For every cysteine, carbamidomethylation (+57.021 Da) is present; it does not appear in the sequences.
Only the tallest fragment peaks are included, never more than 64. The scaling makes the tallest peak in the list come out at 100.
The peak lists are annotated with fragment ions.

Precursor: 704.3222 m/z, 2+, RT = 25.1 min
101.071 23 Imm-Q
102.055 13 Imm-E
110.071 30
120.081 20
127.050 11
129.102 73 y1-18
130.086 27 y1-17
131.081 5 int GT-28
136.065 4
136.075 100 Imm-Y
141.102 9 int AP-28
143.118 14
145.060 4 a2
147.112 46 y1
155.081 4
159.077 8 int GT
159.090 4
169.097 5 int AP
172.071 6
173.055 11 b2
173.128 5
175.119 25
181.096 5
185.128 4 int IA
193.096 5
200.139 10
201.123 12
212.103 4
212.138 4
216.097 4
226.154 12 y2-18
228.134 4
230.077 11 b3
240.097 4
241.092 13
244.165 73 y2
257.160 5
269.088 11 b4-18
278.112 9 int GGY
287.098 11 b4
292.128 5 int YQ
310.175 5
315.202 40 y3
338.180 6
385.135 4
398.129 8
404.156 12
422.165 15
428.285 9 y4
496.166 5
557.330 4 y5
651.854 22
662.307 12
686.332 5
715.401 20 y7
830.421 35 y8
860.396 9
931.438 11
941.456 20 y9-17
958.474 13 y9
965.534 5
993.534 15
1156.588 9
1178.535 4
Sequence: GDGGYQDGTEIAPK
Certainty: 0.99
Modified residues: none
Chemical formula: C59H90N16O24
Mass error: -1.1 ppm
Explained intensity: 64%
Cleavages seen: 11 of 13
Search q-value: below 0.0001
Source protein: Naphthoate synthase (PTTT1_LOCUS20832, A0A8J9TBY2)
Protein positions: 118-131
Species: Phaeodactylum tricornutum
Order taken from the database: G1-D2, G8-T9

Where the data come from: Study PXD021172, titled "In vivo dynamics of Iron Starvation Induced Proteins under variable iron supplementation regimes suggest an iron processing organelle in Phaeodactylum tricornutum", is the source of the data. This sample is of Phaeodactylum tricornutum origin. Experimental condition: material: cells. Cleavage enzyme: trypsin. Acquisition was done on Q Exactive Plus.